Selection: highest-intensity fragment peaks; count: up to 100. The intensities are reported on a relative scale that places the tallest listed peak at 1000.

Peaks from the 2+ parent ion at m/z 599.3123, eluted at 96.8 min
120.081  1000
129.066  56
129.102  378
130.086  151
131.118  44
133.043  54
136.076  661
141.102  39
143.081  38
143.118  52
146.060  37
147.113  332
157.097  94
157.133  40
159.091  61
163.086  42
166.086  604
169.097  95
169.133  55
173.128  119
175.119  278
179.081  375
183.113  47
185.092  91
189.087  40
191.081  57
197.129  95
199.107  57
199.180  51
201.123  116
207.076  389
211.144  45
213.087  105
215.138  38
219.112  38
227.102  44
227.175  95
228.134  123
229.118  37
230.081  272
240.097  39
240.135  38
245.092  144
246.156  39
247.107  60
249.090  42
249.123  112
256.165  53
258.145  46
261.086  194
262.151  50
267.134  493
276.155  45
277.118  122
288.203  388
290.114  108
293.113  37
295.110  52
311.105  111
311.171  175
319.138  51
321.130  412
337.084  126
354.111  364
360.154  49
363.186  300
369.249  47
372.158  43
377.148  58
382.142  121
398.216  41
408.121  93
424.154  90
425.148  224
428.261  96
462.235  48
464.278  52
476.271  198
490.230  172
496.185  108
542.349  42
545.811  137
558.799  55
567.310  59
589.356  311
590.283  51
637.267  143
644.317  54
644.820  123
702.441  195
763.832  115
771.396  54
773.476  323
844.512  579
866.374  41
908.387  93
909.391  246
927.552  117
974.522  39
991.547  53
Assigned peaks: 147.113 = y1; 276.155 = y2; 363.186 = y3; 476.271 = y4; 589.356 = y5; 702.441 = y6; 773.476 = y7; 844.512 = y8; 991.547 = y9; 207.076 = b1; 354.111 = b2; 425.148 = b3; 496.185 = b4; 129.102 = y1-H2O; 130.086 = y1-NH3; 258.145 = y2-H2O; 927.552 = y9-CH4SO; 974.522 = y9-NH3; 290.114 = b2-CH4SO; 179.081 = a1; 567.310 = parent-CH4SO 2+; 256.165 = internal AAI; 369.249 = internal AAII; 136.076 = imm. Y
Call: [+43.0058]-YM[+15.9949]AAIILSEK
Assignment confidence: 0.80
Close rivals: anything else (prob. 0.20)
Precursor neutral mass: 1196.610 Da

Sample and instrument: Sample origin: Homo sapiens. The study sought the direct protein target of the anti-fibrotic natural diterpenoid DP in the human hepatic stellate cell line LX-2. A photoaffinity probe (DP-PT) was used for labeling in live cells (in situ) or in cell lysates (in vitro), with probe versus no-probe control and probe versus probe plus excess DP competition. The protein sample was treated with trypsin for digestion. The mass spectrometer used was Q Exactive, with HCD as the fragmentation method.